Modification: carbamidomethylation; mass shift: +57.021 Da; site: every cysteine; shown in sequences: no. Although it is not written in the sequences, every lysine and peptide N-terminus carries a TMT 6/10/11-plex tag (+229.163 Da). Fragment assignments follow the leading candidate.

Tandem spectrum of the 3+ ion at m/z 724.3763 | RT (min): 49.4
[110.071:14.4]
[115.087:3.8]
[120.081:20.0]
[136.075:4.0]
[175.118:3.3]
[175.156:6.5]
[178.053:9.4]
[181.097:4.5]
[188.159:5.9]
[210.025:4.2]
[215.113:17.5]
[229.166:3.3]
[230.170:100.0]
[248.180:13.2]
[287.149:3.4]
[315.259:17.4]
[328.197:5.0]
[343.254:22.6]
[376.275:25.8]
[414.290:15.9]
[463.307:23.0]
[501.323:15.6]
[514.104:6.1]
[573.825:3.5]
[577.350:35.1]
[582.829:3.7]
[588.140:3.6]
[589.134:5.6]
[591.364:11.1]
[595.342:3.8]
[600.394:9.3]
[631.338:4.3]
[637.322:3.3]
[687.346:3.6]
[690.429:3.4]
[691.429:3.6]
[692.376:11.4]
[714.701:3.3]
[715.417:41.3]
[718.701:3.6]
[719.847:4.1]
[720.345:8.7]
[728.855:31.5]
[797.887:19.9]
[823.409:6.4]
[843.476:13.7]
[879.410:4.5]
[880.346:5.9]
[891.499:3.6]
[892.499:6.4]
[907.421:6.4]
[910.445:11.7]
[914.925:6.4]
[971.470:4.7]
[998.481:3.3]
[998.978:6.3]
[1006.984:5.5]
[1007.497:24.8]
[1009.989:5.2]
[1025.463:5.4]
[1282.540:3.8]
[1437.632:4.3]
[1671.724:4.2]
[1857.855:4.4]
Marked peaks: 120.081 imm. F, 230.170 intact tag, 315.259 a1, 343.254 b1, 376.275 y1, 414.290 b2, 463.307 y2, 501.323 b3, 573.825 b8 2+, 577.350 y3, 600.394 b4, 631.338 b9 2+, 692.376 y4, 715.417 b5, 718.701 p-NH3 3+, 719.847 y10-H2O 2+, 720.345 y10-NH3 2+, 728.855 y10 2+, 797.887 b12 2+, 823.409 y5, 843.476 b6, 879.410 y13 2+, 910.445 y6
Proposed sequence: LASVDQFRDSMDNSK [high, 99%]
Formula: C86[13C]8H153N23[15N]2O31S
Calculated mass: 2170.1094 Da
Matched intensity: 64%
Cleavages seen: 13 of 14
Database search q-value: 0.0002

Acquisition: Digestion enzyme: trypsin.